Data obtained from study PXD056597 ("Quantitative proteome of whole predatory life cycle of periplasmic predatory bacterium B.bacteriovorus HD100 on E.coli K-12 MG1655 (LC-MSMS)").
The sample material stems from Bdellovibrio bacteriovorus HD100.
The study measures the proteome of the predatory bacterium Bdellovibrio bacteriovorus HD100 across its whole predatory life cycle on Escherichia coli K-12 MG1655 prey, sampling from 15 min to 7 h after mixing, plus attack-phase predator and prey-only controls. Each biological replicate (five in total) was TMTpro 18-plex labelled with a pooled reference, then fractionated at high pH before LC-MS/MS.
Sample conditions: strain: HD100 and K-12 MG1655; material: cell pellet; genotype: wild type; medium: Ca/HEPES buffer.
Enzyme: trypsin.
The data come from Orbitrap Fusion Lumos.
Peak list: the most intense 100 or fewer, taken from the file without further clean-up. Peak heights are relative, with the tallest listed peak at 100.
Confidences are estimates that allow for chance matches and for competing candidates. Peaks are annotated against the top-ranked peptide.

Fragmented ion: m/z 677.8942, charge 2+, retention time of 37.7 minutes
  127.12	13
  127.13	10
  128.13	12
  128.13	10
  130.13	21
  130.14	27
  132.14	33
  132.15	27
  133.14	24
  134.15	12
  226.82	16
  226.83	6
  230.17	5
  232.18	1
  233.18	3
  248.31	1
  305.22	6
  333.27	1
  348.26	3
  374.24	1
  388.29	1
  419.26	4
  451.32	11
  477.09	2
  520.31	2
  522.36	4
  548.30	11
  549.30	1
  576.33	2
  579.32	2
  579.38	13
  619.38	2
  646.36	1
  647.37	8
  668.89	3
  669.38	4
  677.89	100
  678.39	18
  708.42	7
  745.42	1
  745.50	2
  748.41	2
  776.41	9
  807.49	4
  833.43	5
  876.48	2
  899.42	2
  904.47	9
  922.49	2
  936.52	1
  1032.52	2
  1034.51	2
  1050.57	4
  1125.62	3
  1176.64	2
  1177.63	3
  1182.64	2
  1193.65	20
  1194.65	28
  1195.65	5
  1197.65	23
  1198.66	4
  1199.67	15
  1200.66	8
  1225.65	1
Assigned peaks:
- y1, 451.32
- y2, 522.36
- y3, 579.38
- y4, 708.42
- y5, 807.49
- b1, 419.26
- b2, 548.30
- b3, 647.37
- b4, 776.41
- b5, 833.43
- b6, 904.47
- a2, 520.31
- a3, 619.38
- a4, 748.41
- a6, 876.48
- p-H2O^2+, 668.89
- p-NH3^2+, 669.38
- p^2+, 677.89
- cleaved tag, 305.22
- reporter, 127.12
- reporter, 127.13
- reporter, 128.13
- reporter, 128.13
- reporter, 130.13
- reporter, 130.14
- reporter, 132.14
- reporter, 132.15
- reporter, 133.14
- reporter, 134.15
- p^2+ M+1, 678.39
Putative peptide: [+304.2071]-NEVEGAK[+304.2071] - very strong
Modifications: a TMTpro tag on the N-terminus and a TMTpro tag on K7; Elemental formula: C46[13C]14H101N11[15N]4O19; Theoretical neutral mass: 1353.7749 Da; Mass error: -0.8 ppm; Share of listed intensity explained: 70%; Backbone bonds with an ion: 6 of 6; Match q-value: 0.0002; Protein's organism: Bdellovibrio bacteriovorus; Measured neutral mass: 1353.774 Da